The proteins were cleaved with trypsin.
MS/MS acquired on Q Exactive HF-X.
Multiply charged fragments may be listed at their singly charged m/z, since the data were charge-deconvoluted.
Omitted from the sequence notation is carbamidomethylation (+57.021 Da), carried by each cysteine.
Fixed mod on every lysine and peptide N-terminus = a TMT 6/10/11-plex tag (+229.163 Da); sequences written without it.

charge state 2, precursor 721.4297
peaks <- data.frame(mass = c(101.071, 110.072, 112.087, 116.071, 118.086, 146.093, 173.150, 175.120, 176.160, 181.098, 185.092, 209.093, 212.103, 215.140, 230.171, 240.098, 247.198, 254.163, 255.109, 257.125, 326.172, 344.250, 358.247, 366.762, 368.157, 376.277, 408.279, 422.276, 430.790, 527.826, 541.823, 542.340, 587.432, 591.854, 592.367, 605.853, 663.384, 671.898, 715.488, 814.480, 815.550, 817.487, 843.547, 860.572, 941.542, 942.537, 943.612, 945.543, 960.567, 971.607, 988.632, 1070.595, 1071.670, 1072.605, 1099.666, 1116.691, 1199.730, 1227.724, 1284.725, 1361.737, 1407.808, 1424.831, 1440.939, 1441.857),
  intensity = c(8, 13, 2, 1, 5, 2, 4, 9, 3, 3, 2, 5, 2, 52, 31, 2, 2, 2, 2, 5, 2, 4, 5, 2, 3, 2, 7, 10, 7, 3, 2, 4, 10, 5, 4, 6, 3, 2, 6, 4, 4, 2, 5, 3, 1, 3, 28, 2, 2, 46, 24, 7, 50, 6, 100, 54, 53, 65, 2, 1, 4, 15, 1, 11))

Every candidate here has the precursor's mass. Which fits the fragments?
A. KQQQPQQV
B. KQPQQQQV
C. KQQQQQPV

Final answer: C, KQQQQQPV. Matching b and y ions: 5 for A, 3 for B and 8 for C.

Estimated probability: 99%
Peaks accounted for: [(118.086, "y1"), (215.140, "y2"), (587.432, "b1"), (715.488, "b2"), (843.547, "b3"), (971.607, "b4"), (1099.666, "b5"), (1227.724, "b6"), (326.172, "y3-NH3"), (541.823, "b5-NH3(2+)"), (605.853, "b6-NH3(2+)"), (815.550, "a3"), (943.612, "a4"), (1071.670, "a5"), (1199.730, "a6"), (1441.857, "prec"), (257.125, "int(QQ)"), (101.071, "imm Q"), (230.171, "whole tag")]